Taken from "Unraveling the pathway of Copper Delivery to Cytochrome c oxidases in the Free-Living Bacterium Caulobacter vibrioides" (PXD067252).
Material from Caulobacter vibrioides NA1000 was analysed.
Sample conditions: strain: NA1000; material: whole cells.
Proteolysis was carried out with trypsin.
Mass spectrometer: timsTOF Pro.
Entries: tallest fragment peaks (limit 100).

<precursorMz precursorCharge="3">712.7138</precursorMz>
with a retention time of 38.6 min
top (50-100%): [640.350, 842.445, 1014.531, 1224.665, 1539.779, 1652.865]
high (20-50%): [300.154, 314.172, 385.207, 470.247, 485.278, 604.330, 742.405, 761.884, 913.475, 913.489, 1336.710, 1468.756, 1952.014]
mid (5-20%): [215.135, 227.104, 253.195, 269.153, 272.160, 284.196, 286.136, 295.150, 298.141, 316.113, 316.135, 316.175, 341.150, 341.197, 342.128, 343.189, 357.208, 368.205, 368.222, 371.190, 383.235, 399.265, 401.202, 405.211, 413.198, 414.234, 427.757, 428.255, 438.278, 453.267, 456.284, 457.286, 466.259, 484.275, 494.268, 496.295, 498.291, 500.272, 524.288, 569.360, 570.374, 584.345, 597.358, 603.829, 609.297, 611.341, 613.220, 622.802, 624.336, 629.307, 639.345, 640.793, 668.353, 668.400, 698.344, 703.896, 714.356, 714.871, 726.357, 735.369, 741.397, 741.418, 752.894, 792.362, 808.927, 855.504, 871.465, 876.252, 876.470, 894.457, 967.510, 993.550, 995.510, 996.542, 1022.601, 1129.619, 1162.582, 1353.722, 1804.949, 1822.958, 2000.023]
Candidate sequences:
#1 ALEAVLADEPLTATTGIGHTR 99%
Modifications: none; Chemical formula: C92H154N26O32; Monoisotopic mass: 2135.1222 Da; Bond coverage: 14 of 20; Source protein: Glutamine--fructose-6-phosphate aminotransferase [isomerizing] (glmS, Q9ABV2); Protein positions: 53-73; Taxon: Caulobacter vibrioides
Peak annotations: 227.104 [int EP] | 272.160 [int TGI] | 284.196 [int AVL] | 300.154 [int EAV] | 314.172 [b3+] | 316.113 [int ADE] | 342.128 [int DEP] | 385.207 [b4+] | 456.284 [a5+] | 466.259 [b5-H2O+] | 470.247 [y4+] | 484.275 [b5+] | 597.358 [b6+] | 603.829 [y12-H2O++] | 604.330 [y12-NH3++] | 640.350 [y6+] | 668.353 [y13-H2O++] | 668.400 [b7+] | 726.357 [y14-NH3++] | 741.397 [y7+] | 761.884 [y15-NH3++] | 842.445 [y8+] | 876.470 [y17++] | 894.457 [b9-H2O+] | 913.489 [y9+] | 967.510 [y19-H2O++] | 1014.531 [y10+] | 1224.665 [y12+] | 1336.710 [y13-NH3+] | 1353.722 [y13+] | 1468.756 [y14+] | 1539.779 [y15+] | 1652.865 [y16+] | 1804.949 [y18-H2O+] | 1822.958 [y18+] | 1952.014 [y19+]